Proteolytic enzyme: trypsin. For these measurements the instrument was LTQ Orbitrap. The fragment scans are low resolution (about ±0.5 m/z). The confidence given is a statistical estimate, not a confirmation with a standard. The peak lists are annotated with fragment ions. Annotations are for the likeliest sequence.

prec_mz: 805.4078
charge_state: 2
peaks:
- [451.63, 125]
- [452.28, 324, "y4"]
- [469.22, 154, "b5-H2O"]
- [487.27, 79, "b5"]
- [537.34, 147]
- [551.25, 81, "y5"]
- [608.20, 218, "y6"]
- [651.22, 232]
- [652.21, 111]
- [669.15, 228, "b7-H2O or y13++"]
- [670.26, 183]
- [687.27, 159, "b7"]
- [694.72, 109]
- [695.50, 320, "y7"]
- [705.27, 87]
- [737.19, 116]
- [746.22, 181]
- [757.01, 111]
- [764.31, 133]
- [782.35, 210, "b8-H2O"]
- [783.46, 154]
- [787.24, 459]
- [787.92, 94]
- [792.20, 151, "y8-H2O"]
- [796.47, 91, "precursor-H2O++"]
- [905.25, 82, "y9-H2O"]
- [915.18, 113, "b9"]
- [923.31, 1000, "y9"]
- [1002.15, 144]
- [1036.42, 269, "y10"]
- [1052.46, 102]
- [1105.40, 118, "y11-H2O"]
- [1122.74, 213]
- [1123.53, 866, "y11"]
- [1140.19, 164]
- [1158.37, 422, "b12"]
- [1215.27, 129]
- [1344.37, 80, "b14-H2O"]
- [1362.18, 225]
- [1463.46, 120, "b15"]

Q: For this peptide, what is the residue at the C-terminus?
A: K, that is, lysine.

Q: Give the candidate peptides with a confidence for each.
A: ASNTLSIIDSGVGM[Oxidation]TK (99%)